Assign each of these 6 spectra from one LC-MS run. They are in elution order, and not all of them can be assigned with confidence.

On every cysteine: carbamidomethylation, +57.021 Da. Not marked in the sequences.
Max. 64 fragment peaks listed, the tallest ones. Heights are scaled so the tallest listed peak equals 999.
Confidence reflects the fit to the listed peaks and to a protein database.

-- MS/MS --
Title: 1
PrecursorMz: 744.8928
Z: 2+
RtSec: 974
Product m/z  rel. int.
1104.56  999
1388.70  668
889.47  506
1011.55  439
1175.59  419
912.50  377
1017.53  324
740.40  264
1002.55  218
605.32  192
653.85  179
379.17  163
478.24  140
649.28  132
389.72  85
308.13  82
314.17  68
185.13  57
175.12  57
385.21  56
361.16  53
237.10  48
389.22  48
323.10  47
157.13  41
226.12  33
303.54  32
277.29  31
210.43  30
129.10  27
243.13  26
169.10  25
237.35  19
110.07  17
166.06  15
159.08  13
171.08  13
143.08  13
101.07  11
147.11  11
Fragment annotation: none made
Assignment: unknown

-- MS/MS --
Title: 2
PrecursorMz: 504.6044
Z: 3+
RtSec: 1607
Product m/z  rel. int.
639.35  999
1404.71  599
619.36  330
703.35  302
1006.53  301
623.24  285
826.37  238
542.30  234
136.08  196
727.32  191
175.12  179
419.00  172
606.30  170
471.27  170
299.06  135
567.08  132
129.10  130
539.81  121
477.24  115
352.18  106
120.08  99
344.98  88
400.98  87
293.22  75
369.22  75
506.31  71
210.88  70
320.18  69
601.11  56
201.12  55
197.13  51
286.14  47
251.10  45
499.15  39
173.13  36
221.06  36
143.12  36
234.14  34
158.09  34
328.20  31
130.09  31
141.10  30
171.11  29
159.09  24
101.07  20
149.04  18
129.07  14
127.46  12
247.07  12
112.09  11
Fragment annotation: none made
Assignment: unidentified

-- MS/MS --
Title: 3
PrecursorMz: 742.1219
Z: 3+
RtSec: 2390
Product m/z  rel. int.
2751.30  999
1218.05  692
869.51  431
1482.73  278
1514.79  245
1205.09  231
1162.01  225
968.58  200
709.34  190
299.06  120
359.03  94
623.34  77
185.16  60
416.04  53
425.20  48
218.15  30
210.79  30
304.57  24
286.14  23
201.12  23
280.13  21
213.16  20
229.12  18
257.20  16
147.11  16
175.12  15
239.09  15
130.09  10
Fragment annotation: none made
Assignment: unassigned

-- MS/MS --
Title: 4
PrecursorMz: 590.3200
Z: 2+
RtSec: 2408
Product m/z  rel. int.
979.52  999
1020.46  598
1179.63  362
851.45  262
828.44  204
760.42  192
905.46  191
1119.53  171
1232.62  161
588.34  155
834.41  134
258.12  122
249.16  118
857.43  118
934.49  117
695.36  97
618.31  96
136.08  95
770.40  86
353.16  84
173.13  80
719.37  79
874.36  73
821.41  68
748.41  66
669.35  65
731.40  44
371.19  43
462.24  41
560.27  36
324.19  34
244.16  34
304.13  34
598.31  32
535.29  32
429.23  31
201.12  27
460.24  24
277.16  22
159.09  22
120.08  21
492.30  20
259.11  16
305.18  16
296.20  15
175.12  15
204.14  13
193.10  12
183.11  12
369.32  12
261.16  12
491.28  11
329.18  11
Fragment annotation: none made
Assignment: unidentified

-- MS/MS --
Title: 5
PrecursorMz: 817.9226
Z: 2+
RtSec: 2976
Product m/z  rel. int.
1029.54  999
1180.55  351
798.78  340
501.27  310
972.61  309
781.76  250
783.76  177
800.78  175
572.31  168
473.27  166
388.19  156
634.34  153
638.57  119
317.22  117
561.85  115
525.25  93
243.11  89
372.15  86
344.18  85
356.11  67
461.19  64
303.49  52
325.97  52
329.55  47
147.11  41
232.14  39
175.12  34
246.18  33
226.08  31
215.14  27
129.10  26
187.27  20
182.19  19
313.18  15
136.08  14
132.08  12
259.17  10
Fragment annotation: none made
Assignment: unidentified

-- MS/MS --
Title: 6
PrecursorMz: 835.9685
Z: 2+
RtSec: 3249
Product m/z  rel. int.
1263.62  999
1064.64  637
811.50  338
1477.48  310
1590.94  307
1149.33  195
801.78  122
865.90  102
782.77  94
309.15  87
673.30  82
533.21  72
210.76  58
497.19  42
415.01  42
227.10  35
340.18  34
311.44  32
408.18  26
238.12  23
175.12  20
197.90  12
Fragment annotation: none made
Assignment: no peptide assigned

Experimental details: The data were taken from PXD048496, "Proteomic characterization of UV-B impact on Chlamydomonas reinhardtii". In terms of species, the sample is from Chlamydomonas reinhardtii. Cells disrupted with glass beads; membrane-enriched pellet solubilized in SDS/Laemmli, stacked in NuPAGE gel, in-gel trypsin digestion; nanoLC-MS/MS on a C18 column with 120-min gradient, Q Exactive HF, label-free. Conditions of this sample: material: cells, membrane-enriched pellet; treatment: control (UV-B blocked); time: 16 h; medium: High Salt Medium. Digestion protease: trypsin. These spectra were measured on Q Exactive HF.